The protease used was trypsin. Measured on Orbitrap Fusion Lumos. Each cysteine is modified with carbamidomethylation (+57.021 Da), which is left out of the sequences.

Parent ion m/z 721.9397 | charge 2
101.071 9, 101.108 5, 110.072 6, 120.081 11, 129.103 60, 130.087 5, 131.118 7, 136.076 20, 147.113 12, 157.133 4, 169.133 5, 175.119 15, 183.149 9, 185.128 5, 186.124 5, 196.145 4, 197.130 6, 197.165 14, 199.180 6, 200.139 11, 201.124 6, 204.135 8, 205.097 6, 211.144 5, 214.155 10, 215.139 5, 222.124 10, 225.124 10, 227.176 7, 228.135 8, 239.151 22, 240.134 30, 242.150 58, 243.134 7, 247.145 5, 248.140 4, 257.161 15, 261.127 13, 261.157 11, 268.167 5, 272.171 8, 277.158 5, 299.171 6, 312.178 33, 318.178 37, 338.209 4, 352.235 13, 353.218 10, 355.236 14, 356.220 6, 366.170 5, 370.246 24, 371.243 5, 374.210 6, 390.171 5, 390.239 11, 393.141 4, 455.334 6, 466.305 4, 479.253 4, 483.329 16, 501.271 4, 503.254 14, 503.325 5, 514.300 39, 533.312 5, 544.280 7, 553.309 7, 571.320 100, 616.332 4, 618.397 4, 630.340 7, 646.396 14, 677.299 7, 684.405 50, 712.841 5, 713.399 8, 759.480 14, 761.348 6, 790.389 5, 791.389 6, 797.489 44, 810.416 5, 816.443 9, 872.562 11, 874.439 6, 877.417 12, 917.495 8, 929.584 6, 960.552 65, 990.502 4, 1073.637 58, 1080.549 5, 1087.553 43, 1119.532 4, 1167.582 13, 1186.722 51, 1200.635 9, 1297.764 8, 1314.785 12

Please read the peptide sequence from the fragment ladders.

Given a precursor m/z of 721.9397 and a charge of 2+, the neutral mass equals 1441.865 Da.

y series, read from the C-terminus, beginning at water plus a proton (19.018):
y1 147.113: +128.095 = K
y2 204.135: +57.022 = G
y3 261.157: +57.022 = G
y4 318.178: +57.021 = G
y6 514.300: +196.122 = a gap, perhaps P + V
y7 571.320: +57.020 = G
y8 684.405: +113.085 = L/I
y9 797.489: +113.084 = L/I
y10 960.552: +163.063 = Y
y11 1073.637: +113.085 = L/I
y12 1186.722: +113.085 = L/I
y13 1314.785: +128.063 = Q
Intact peptide (MH+) less the final y ion: 128.09 = K

The b ladder begins at 1.007 (a proton) and is read from the N-terminus:
b2 257.161: +256.154 = a gap, perhaps K + Q
b3 370.246: +113.085 = L/I
b4 483.329: +113.083 = L/I
b5 646.396: +163.067 = Y
b6 759.480: +113.084 = L/I
b7 872.562: +113.082 = L/I
b8 929.584: +57.022 = G

From these steps alone: KQLLYLLG[196.122]GGGK. Mass does not tell L from I, so L stands for either.

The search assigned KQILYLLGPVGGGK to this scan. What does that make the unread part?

PV weighs 196.121, for the gap of 196.122.
Whole peptide: calculated 1441.866 Da, measured 1441.865.

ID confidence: high, 99%
Labelled peaks: y(7) = 571.320; y(10) = 960.552; y(1)-H2O = 129.103; int(QI) = 242.150; y(11) = 1073.637; y(12) = 1186.722; y(8) = 684.405; y(9) = 797.489; y(6) = 514.300; y(4) = 318.178; b(2)-NH3 = 240.134; b(3) = 370.246; b(2)-H2O = 239.151; Imm-Y = 136.076; b(4) = 483.329; b(2) = 257.161; int(QIL) = 355.236; b(5) = 646.396; b(6) = 759.480; b(3)-H2O = 352.235; y(1) = 147.113; y(13) = 1314.785; y(3) = 261.157; int(ILY) = 390.239; b(7) = 872.562; b(3)-NH3 = 353.218; int(QI-CO) = 214.155; Imm-Q = 101.071; y(2) = 204.135; y(13)-NH3 = 1297.764; int(IL) = 227.176; b(8) = 929.584; a(4) = 455.334; int(IL-CO) = 199.180; int(PV) = 197.130; int(ILYL) = 503.325; int(LY) = 277.158; y(1)-NH3 = 130.087; int(PV-CO) = 169.133; a(1) = 101.108; int(LGP) = 268.167; y(2)-H2O = 186.124; a(5) = 618.397; b(4)-NH3 = 466.305